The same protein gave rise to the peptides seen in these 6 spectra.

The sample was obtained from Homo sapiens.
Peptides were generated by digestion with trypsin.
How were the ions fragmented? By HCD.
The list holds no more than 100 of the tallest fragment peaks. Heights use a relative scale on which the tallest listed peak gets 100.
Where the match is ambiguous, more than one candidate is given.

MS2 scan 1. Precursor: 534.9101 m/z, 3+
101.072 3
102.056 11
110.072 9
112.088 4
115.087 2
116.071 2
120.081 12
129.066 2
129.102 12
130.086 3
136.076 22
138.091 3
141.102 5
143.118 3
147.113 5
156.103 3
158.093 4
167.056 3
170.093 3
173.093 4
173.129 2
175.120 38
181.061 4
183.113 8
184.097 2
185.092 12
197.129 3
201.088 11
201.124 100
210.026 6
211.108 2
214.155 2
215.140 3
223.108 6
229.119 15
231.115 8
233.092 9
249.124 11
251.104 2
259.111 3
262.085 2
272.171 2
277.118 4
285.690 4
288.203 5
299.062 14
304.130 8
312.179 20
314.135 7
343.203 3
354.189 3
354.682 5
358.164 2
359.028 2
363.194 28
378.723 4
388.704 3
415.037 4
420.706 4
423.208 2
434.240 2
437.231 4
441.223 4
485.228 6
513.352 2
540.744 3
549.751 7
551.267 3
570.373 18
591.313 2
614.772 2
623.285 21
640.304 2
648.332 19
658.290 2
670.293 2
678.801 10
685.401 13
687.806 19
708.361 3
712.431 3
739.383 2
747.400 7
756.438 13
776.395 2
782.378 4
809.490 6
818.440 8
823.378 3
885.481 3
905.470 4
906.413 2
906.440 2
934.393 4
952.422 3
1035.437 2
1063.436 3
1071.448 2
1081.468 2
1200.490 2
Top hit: DLEFEEDQREHR
Est. probability: 99%
Assignments: 101.07 [Q immonium], 102.06 [E immonium], 110.07 [H immonium], 112.09 [R-NH3 immonium], 120.08 [F immonium], 158.09 [y1-NH3], 175.12 [y1], 201.12 [a2], 211.11 [b2-H2O], 229.12 [b2], 249.12 [int EF-CO], 277.12 [int EF], 312.18 [y2], 354.19 [y5-H2O 2+], 354.68 [y5-NH3 2+], 358.16 [b3], 363.19 [y5 2+], 420.71 [y6 2+], 423.21 [y3-H2O], 441.22 [y3], 485.23 [y7 2+], 540.74 [y8-H2O 2+], 549.75 [y8 2+], 551.27 [int QREH], 614.77 [y9-NH3 2+], 623.29 [y9 2+], 678.80 [y10-H2O 2+], 687.81 [y10 2+], 708.36 [y5-NH3], 823.38 [y6-NH3], 952.42 [y7-NH3], 1081.47 [y8-NH3]

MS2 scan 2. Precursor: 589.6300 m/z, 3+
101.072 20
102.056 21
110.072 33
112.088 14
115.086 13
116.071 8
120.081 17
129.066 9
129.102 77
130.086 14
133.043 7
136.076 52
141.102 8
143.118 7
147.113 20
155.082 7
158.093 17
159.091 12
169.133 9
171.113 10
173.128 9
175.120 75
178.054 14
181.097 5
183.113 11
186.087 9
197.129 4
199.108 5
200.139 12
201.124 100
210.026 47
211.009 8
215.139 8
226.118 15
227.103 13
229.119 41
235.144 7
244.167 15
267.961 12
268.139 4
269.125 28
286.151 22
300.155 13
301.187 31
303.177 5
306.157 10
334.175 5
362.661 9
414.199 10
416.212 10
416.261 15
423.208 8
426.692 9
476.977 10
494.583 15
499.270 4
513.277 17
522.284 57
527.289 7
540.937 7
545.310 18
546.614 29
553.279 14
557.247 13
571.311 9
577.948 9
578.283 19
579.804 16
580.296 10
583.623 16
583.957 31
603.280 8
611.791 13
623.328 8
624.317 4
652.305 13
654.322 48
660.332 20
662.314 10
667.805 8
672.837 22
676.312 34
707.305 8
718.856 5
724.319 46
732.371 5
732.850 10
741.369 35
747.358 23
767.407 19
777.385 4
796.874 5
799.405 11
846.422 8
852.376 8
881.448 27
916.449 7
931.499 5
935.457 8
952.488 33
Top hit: ERHWDQVRDEIQR
Est. probability: 99%
Assignments: 101.07 [Q immonium], 102.06 [a1], 110.07 [H immonium], 112.09 [R-NH3 immonium], 158.09 [y1-NH3], 159.09 [W immonium], 175.12 [y1], 268.14 [b2-H2O], 269.13 [b2-NH3], 286.15 [b2], 303.18 [y2], 362.66 [b5 2+], 416.26 [y3], 423.21 [b3], 426.69 [b6 2+], 494.58 [y11 3+], 513.28 [y8-H2O 2+], 522.28 [y8 2+], 527.29 [y4-H2O], 545.31 [y4], 546.61 [y12 3+], 579.80 [y9 2+], 583.62 [prec-H2O 3+], 583.96 [prec-NH3 3+], 603.28 [b9-NH3 2+], 611.79 [b9 2+], 660.33 [y5], 667.81 [b10-NH3 2+], 672.84 [y10 2+], 676.31 [b10 2+], 724.32 [b5], 732.37 [y11-H2O 2+], 732.85 [b11 2+], 741.37 [y11 2+], 796.87 [b12 2+], 799.41 [y6-NH3], 852.38 [b6]

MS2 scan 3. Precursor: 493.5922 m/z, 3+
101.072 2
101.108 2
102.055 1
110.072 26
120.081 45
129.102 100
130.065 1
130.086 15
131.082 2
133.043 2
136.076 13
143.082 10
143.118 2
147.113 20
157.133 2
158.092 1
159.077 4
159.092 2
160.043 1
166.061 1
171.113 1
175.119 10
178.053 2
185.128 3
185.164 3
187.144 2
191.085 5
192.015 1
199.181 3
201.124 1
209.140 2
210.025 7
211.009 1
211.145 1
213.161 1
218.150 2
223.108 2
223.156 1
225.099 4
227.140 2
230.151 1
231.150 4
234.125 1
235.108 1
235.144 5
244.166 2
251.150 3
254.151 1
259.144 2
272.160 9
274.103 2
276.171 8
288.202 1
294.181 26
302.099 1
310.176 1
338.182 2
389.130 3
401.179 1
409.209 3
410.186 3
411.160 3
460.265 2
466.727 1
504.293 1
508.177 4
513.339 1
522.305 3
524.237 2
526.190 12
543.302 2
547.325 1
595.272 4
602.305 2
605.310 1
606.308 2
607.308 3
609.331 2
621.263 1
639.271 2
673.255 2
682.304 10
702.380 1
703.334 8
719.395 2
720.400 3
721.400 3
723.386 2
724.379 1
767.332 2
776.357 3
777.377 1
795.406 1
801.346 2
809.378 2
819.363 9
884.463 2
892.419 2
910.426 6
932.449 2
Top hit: FKTGLIHSADDFK
Est. probability: 99%
Assignments: 101.11 [K immonium], 110.07 [H immonium], 120.08 [F immonium], 129.10 [y1-H2O], 130.09 [y1-NH3], 147.11 [y1], 254.15 [int TGL-H2O], 259.14 [b2-NH3], 272.16 [int TGL], 274.10 [int SAD], 276.17 [b2], 294.18 [y2], 302.10 [int ADD], 338.18 [int IHS], 389.13 [int SADD], 401.18 [y7-H2O 2+], 409.21 [y3], 410.19 [y7 2+], 411.16 [int HSAD], 466.73 [y8 2+], 524.24 [y4], 547.33 [b5], 595.27 [y5], 602.31 [y11 2+], 682.30 [y6], 801.35 [y7-H2O], 819.36 [y7], 932.45 [y8]

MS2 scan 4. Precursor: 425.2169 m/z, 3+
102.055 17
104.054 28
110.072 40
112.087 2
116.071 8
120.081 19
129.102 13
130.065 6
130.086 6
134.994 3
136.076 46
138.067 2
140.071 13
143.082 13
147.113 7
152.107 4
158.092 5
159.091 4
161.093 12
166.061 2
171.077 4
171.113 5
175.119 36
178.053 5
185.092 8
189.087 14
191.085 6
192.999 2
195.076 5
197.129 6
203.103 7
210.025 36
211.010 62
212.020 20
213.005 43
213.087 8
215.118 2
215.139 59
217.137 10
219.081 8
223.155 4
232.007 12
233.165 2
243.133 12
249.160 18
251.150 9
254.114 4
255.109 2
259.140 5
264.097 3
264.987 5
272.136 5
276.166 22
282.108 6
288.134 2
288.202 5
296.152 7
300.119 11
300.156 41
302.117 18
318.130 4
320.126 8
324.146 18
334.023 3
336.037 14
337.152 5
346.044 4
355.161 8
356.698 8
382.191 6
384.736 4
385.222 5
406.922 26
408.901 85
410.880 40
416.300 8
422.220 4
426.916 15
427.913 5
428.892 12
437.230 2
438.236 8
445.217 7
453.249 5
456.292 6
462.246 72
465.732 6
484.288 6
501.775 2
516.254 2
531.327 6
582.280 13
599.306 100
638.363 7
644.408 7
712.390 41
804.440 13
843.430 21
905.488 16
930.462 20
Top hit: LETSMIHWTR
Est. probability: 99%
Assignments: 102.06 [E immonium], 104.05 [M immonium], 110.07 [H immonium], 112.09 [R-NH3 immonium], 158.09 [y1-NH3], 159.09 [W immonium], 175.12 [y1], 215.14 [a2], 243.13 [b2], 259.14 [y2-NH3], 276.17 [y2], 300.12 [int ETS-H2O], 300.16 [y4 2+], 302.12 [int TSM-H2O], 318.13 [int ETS], 320.13 [int TSM], 356.70 [y5 2+], 382.19 [int MIH], 422.22 [y6 2+], 437.23 [int IHW], 445.22 [y3-NH3], 462.25 [y3], 465.73 [y7 2+], 516.25 [y8 2+], 582.28 [y4-NH3], 599.31 [y4], 712.39 [y5], 843.43 [y6], 930.46 [y7]

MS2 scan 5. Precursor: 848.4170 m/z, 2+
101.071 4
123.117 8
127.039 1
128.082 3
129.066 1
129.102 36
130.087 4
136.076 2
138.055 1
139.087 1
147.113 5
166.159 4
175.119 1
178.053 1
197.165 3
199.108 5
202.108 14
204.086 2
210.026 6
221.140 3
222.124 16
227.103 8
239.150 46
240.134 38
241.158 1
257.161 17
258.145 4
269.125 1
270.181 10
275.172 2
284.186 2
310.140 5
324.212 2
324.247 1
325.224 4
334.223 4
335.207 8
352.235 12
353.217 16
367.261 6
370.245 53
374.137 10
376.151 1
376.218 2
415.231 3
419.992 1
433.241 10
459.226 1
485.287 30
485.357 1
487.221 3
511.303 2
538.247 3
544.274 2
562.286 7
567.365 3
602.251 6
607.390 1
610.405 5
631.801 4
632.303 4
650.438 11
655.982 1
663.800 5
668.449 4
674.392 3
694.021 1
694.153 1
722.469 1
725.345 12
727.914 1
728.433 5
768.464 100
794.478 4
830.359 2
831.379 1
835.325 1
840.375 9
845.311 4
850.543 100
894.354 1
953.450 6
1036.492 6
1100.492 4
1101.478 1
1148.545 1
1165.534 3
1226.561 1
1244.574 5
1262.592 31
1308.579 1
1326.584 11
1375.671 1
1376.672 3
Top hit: QKIPEM[Oxidation]IDYEGTQK
Est. probability: 99%
Assignments: 101.07 [a1], 129.10 [y1-H2O], 130.09 [y1-NH3], 136.08 [Y immonium], 147.11 [y1], 239.15 [b2-H2O], 240.13 [b2-NH3], 257.16 [b2], 258.15 [y2-NH3], 275.17 [y2], 352.24 [b3-H2O], 353.22 [b3-NH3], 370.25 [b3], 374.14 [int PEM[Oxidation]], 376.15 [int M[Oxidation]ID], 376.22 [y3], 415.23 [y4-H2O], 433.24 [y4], 487.22 [int IPEM[Oxidation]], 544.27 [y5-H2O], 562.29 [y5], 602.25 [int PEM[Oxidation]ID], 631.80 [y11-CH4SO 2+], 632.30 [b10 2+], 663.80 [y11 2+], 725.35 [y6], 840.38 [y7], 953.45 [y8], 1036.49 [y9-CH4SO], 1100.49 [y9], 1165.53 [y10-CH4SO], 1262.59 [y11-CH4SO], 1308.58 [y11-H2O], 1326.58 [y11], 1375.67 [y12-CH4SO]

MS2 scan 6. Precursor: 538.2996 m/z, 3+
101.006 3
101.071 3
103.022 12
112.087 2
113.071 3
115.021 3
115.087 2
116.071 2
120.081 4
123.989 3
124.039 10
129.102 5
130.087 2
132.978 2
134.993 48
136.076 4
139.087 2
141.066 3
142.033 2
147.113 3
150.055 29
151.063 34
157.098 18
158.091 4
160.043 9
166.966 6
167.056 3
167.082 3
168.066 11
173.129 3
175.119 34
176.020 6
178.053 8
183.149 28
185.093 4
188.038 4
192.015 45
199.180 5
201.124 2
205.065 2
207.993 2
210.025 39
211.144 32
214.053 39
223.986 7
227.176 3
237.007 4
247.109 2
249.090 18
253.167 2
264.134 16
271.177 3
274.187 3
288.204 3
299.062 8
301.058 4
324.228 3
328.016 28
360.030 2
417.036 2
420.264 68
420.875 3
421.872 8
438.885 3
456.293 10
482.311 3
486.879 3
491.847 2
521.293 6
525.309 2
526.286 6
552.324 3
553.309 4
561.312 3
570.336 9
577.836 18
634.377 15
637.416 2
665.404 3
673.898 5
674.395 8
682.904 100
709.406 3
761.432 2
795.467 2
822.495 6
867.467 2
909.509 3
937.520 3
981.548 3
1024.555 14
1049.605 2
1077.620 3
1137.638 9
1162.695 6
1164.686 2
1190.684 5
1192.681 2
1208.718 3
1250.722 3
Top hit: TM[Oxidation]PLISDLRNPALR
Est. probability: 99%
Assignments: 112.09 [R-NH3 immonium], 158.09 [y1-NH3], 175.12 [y1], 185.09 [b2-CH4SO], 249.09 [b2], 271.18 [y2-NH3], 288.20 [y2], 324.23 [int PLI], 420.26 [y7 2+], 456.29 [y4], 521.29 [y9 2+], 526.29 [int PLISD], 553.31 [y5-NH3], 570.34 [y5], 577.84 [y10 2+], 634.38 [y11 2+], 673.90 [y12-H2O 2+], 674.40 [y12-NH3 2+], 682.90 [y12 2+], 709.41 [y6-NH3], 822.50 [y7-NH3], 937.52 [y8-NH3], 1024.56 [y9-NH3], 1137.64 [y10-NH3], 1250.72 [y11-NH3]

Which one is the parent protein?
Dynein axonemal heavy chain 2 (DNAH2, Q9P225).